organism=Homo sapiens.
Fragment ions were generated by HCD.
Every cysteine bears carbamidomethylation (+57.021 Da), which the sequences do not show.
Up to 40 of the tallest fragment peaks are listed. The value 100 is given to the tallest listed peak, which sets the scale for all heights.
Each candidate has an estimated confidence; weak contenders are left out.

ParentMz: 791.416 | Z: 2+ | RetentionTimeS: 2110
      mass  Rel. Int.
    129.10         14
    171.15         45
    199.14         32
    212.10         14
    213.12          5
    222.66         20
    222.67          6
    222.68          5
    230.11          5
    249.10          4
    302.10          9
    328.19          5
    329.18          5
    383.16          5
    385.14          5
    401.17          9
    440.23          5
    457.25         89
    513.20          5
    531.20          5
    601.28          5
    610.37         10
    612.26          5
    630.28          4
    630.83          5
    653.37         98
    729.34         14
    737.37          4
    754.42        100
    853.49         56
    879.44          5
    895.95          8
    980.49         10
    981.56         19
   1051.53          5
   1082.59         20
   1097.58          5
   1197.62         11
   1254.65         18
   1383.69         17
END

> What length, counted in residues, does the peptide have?
The peptide has 16 residues.

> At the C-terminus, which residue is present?
It is arginine (R).

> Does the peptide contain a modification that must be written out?
No, none.

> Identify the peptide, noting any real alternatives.
VVEGDTQVTPVPGGAR - confident

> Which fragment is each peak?
754.42: y8; 653.37: y7; 457.25: y5; 853.49: y9; 171.15: a2; 199.14: b2; 1082.59: y11; 981.56: y10; 1254.65: y13; 1383.69: y14; 212.10: internal-PGG; 729.34: b7; 1197.62: y12; 401.17: internal-VEGD; 302.10: internal-EGD; 601.28: b6; 440.23: y5-NH3; 230.11: internal-TQ; 328.19: b3; 329.18: internal-TQV

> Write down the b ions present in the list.
b2, b3, b6 and b7.

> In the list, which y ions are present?
y5, y7, y8, y9, y10, y11, y12, y13 and y14.